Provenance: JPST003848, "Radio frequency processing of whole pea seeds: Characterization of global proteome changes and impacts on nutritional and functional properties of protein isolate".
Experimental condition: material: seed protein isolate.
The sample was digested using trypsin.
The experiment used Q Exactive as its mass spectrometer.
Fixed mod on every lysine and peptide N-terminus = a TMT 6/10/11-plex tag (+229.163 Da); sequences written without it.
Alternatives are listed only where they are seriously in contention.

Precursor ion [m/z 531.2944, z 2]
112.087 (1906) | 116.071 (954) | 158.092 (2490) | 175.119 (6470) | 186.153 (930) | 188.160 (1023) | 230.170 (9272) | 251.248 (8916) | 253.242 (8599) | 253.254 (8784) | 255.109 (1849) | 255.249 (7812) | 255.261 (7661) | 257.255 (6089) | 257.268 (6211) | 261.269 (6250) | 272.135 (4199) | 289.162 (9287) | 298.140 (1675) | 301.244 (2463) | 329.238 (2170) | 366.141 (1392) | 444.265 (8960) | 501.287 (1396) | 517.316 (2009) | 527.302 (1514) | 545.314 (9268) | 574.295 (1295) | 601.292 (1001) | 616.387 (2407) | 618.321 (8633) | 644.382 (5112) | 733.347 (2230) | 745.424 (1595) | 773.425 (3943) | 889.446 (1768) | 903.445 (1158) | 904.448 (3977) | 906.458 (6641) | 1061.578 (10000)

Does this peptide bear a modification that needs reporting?
Negative.

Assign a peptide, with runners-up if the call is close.
VDTVENR (0.99)

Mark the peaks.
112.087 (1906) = Imm-R-NH3 | 116.071 (954) = ? | 158.092 (2490) = y1-NH3 | 175.119 (6470) = y1 | 186.153 (930) = ? | 188.160 (1023) = ? | 230.170 (9272) = whole tag | 251.248 (8916) = ? | 253.242 (8599) = ? | 253.254 (8784) = ? | 255.109 (1849) = ? | 255.249 (7812) = ? | 255.261 (7661) = ? | 257.255 (6089) = ? | 257.268 (6211) = ? | 261.269 (6250) = ? | 272.135 (4199) = y2-NH3 | 289.162 (9287) = y2 | 298.140 (1675) = ? | 301.244 (2463) = a1 | 329.238 (2170) = b1 | 366.141 (1392) = ? | 444.265 (8960) = b2 | 501.287 (1396) = ? | 517.316 (2009) = a3 | 527.302 (1514) = b3-H2O | 545.314 (9268) = b3 | 574.295 (1295) = ? | 601.292 (1001) = y5-NH3 | 616.387 (2407) = a4 | 618.321 (8633) = y5 | 644.382 (5112) = b4 | 733.347 (2230) = y6 | 745.424 (1595) = a5 | 773.425 (3943) = b5 | 889.446 (1768) = ? | 903.445 (1158) = ? | 904.448 (3977) = ? | 906.458 (6641) = ? | 1061.578 (10000) = precursor